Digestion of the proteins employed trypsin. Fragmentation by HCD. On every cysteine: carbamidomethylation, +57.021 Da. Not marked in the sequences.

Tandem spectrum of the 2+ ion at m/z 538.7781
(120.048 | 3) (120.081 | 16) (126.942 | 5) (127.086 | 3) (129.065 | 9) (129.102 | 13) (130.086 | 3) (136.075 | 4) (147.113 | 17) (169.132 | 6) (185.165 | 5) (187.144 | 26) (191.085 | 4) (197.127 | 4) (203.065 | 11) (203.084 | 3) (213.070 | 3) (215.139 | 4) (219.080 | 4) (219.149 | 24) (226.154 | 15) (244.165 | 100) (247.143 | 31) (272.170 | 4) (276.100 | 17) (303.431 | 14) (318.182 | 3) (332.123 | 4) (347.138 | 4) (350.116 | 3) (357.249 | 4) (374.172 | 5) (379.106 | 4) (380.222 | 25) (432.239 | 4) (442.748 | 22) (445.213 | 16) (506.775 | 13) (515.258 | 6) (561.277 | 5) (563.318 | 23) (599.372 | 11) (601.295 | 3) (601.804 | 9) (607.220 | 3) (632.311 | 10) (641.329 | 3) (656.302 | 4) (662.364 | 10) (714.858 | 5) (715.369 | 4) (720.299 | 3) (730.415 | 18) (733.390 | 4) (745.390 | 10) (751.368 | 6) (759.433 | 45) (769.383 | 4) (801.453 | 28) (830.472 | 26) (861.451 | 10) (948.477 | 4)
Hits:
#1 GAM[+15.9949]AMEIIPK (0.99)
Molecular formula: C46H81N11O14S2 | Monoisotopic mass: 1075.5406 Da | Mass error: +1.0 ppm | Matched intensity: 40% | Bond coverage: 8 of 9 | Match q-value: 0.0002 | Measured neutral mass: 1075.542 Da | Order not shown by the fragments: G1-A2
Assignments: [(147.113, "y_1 +K"), (244.165, "y_2 +P"), (357.249, "y_3 +I"), (599.372, "y_5 +EI"), (730.415, "y_6 +M"), (801.453, "y_7 +A"), (948.477, "y_8 +M[+15.9949]"), (129.065, "b_2 +GA"), (276.100, "b_3 +M[+15.9949]"), (347.138, "b_4 +A"), (607.220, "b_6 +ME"), (720.299, "b_7 +I"), (129.102, "y_1-H2O"), (130.086, "y_1-NH3"), (226.154, "y_2-H2O"), (656.302, "b_7-CH4SO"), (506.775, "prec-CH4SO^2+"), (374.172, "int MEI"), (445.213, "int AMEI")]